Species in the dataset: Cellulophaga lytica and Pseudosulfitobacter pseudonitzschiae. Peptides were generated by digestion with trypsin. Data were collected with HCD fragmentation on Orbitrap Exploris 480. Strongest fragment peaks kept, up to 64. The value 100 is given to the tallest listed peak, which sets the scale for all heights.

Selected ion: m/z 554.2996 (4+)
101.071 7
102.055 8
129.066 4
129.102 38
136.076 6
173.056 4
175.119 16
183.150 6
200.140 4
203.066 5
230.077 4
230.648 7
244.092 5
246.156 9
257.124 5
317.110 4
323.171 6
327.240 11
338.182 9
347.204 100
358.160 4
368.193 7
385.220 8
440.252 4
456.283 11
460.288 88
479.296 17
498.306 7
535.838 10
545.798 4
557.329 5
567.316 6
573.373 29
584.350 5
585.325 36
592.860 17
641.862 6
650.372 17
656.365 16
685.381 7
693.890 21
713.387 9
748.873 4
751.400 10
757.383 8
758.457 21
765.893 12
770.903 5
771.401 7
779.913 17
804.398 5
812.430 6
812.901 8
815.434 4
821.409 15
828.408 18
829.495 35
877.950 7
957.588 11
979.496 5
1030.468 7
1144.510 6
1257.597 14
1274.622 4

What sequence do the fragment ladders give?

The neutral mass is 2213.169 Da for the 4+ precursor at m/z 554.2996.

The y ladder begins at 19.018 (water plus a proton) and is read from the C-terminus:
y1 175.119: +156.101 = R
y2 246.156: +71.037 = A
y3 347.204: +101.048 = T
y4 460.288: +113.084 = L/I
y5 573.373: +113.085 = L/I
y7 758.457: +185.084 = perhaps A + N, or G + Q (order unknown)
y8 829.495: +71.038 = A
y9 957.588: +128.093 = K
Beyond the last y ion, up to the whole peptide (MH+): 1256.59 = a gap (residues unknown)

b ions in order from the N-terminus, measured from a proton (1.007):
b ion 327.240: +326.233 = a gap (residues unknown)
b ion 456.283: +129.043 = E
b ion 585.325: +129.042 = E
b ion 656.365: +71.040 = A
b ion 713.387: +57.022 = G
b ion 828.408: +115.021 = D
b ion 1030.468: +202.060 = perhaps A + M, or C + V, or D + S (order unknown)
b ion 1144.510: +114.042 = N
b ion 1257.597: +113.087 = L/I

Together the steps give <326.233>EEAGD<202.060>NLKA<185.084>LLTAR, with each open stretch written as its mass. Any L could be I.

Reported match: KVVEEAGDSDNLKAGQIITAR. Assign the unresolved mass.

326.233: KVV, 326.232 by calculation
202.060: SD, 202.059 by calculation
185.084: GQ, 185.080 by calculation
The peptide's calculated mass is 2213.165 Da.

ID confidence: 0.99
Identified fragments: 175.12 is y1; 246.16 is y2; 347.20 is y3; 460.29 is y4; 230.65 is y4^2; 573.37 is y5; 758.46 is y7; 829.50 is y8; 957.59 is y9; 479.30 is y9^2; 535.84 is y10^2; 592.86 is y11^2; 650.37 is y12^2; 693.89 is y13^2; 751.40 is y14^2; 779.91 is y15^2; 815.43 is y16^2; 327.24 is b3; 456.28 is b4; 585.33 is b5; 656.37 is b6; 713.39 is b7; 828.41 is b8; 1030.47 is b10; 1144.51 is b11; 1257.60 is b12; 757.38 is b15^2; 821.41 is b16^2; 877.95 is b17^2; 584.35 is y11-NH3^2; 641.86 is y12-NH3^2; 685.38 is y13-NH3^2; 770.90 is y15-H2O^2; 771.40 is y15-NH3^2; 567.32 is b5-H2O; 748.87 is b15-NH3^2; 812.90 is b16-NH3^2; 557.33 is a5; 129.07 is internal AG; 173.06 is internal GD; 200.14 is internal KA; 203.07 is internal DS; 230.08 is internal DN; 244.09 is internal AGD; 257.12 is internal AGQ; 317.11 is internal SDN; 358.16 is internal VEE; 385.22 is internal KAGQ; 101.07 is imm(Q); 102.06 is imm(E)